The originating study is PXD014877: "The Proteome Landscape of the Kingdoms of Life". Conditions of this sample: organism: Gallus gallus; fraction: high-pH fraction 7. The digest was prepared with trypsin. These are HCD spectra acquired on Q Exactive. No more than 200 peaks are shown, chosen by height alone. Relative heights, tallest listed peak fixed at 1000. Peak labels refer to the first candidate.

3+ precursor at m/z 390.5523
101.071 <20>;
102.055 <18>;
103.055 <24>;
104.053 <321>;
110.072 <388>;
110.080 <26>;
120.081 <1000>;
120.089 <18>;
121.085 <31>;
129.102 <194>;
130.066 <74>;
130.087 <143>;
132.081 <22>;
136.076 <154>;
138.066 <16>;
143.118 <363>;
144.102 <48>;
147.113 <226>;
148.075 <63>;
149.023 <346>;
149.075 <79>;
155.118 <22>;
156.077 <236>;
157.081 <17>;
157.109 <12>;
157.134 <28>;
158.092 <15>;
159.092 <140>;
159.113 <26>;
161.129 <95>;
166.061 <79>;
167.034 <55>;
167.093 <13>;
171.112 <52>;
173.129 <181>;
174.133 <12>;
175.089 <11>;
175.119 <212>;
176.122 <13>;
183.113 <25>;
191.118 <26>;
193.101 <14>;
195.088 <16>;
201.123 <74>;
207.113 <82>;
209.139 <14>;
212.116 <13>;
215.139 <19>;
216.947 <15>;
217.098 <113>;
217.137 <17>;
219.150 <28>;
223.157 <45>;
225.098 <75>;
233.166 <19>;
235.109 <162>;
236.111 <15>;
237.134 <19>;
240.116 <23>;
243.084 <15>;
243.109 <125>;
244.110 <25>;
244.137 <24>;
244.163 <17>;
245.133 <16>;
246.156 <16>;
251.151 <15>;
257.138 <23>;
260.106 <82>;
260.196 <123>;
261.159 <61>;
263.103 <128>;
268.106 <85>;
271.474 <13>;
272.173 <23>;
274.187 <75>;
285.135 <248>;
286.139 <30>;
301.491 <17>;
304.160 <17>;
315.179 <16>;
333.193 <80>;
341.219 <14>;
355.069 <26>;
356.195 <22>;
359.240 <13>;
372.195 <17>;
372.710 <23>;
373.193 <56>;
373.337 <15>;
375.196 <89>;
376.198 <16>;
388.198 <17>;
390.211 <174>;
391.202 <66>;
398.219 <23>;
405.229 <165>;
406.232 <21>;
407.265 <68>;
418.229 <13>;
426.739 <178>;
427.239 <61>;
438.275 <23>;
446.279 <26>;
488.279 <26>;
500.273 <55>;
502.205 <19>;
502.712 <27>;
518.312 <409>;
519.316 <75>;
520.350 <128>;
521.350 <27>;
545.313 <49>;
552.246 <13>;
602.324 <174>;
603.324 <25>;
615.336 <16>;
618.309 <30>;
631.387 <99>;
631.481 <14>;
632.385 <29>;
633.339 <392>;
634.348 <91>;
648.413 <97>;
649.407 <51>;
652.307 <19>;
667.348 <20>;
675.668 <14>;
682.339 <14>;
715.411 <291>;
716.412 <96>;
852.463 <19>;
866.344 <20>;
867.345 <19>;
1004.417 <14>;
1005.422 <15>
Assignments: 175.12 -> y1 +R | 304.16 -> y2 +E | 375.20 -> y3 +A | 488.28 -> y4 +L | 602.32 -> y5 +N | 715.41 -> y6 +I | 852.46 -> y7 +H | 426.74 -> y7 2+ | 500.27 -> y8 2+ +F | 171.11 -> b2 +AV | 157.11 -> y1-H2O | 158.09 -> y1-NH3 | 418.23 -> y7-NH3 2+ | 143.12 -> a2 | 341.22 -> int. INL | 398.22 -> int. FHI | 102.06 -> imm(E) | 110.07 -> imm(H) | 120.08 -> imm(F) | 121.09 -> imm(F) isotope | 176.12 -> y1 isotope | 376.20 -> y3 isotope | 427.24 -> y7 2+ isotope | 603.32 -> y5 isotope | 716.41 -> y6 isotope
Likeliest peptide: AVFHINLAER
ID confidence: almost certain, 99%
Other candidates: none
Calculated mass: 1168.6353 Da | Intensity explained: 31% | Protein match: Leucine--tRNA ligase, cytoplasmic (LARS, A0A8V0Z3U7) | Protein positions: 1187-1196 | Species: Gallus gallus | Cleavage: one end was not made by the enzyme